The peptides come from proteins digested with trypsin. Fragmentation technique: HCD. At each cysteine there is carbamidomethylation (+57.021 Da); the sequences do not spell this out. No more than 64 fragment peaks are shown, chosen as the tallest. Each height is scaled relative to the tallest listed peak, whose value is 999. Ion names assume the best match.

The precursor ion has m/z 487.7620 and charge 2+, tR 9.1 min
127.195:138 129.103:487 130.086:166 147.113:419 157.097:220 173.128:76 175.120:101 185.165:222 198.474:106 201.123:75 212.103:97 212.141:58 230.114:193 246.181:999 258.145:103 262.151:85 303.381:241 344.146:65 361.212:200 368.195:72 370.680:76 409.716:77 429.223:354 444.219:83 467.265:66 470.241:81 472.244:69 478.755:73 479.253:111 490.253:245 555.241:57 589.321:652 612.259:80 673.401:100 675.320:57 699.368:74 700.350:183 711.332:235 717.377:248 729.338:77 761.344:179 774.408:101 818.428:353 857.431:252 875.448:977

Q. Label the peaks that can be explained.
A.
- 129.10: a2
- 130.09: y1-NH3
- 147.11: y1
- 157.10: b2
- 212.10: internal TQ-H2O
- 230.11: internal TQ
- 246.18: y2
- 258.15: b3
- 344.15: internal VED
- 361.21: y3
- 368.20: b4-H2O
- 409.72: y7^2+
- 429.22: y8-H2O^2+
- 467.27: b5-H2O
- 472.24: y4-H2O
- 478.76: precursor-H2O^2+
- 479.25: precursor-NH3^2+
- 490.25: y4
- 589.32: y5
- 699.37: y6-H2O
- 700.35: y6-NH3
- 711.33: b7-H2O
- 717.38: y6
- 729.34: b7
- 818.43: y7
- 857.43: y8-H2O
- 875.45: y8

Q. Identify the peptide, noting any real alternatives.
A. VGTQVEDVK (very strong, 99%)